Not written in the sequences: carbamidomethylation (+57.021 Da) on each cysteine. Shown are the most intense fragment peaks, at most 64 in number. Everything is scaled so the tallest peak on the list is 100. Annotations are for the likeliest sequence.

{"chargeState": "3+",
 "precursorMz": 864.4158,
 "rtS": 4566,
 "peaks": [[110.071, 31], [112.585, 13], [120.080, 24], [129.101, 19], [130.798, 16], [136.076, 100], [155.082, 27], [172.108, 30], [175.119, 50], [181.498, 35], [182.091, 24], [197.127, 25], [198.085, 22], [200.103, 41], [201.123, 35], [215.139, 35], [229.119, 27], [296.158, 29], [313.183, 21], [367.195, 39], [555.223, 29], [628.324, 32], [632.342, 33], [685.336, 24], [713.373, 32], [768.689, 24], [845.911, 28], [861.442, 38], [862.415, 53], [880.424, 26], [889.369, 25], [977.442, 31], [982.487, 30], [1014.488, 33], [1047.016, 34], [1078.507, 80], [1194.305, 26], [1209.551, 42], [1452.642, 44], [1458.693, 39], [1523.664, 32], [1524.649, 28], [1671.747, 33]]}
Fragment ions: 1078.507 [y9], 862.415 [y7], 175.119 [y1], 1452.642 [y12], 1209.551 [y10], 200.103 [b2], 367.195 [b4-NH3], 201.123 [internal VT], 632.342 [y5], 1523.664 [y13], 110.071 [H immonium], 977.442 [y8], 172.108 [a2], 296.158 [b3-NH3], 182.091 [b2-H2O], 120.080 [F immonium], 313.183 [b3]
Potential peptides:
1. QAIAAVTEHFANEMTDTETVQER (confidence 90%)
Modified residues: none; Molecular formula: C108H171N31O41S; Theoretical neutral mass: 2590.1969 Da; Bonds covered: 10 of 22; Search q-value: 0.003; Source protein: ATP-dependent hsl protease ATP-binding subunit hslU, putative (TGME49_210730, A0A125YG24); Location: 446-468; Neutral mass: 2590.226 Da; Stretches of unproven order: Q1-A2, A4-F10, N12-E13, T17-E18, T19-E22

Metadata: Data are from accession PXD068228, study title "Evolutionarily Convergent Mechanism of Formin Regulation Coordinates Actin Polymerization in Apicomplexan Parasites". The sample was obtained from Toxoplasma gondii ME49. The study asks how formin 1 (FRM1) in Toxoplasma gondii is positioned at the parasite apex and regulated during the switch from intracellular replication to motility. Proteins bound to beads, likely co-purifying with FRM1, were identified by mass spectrometry; this revealed a complex with a protein methyltransferase. Digestion enzyme: trypsin. Acquisition was done on Orbitrap Eclipse.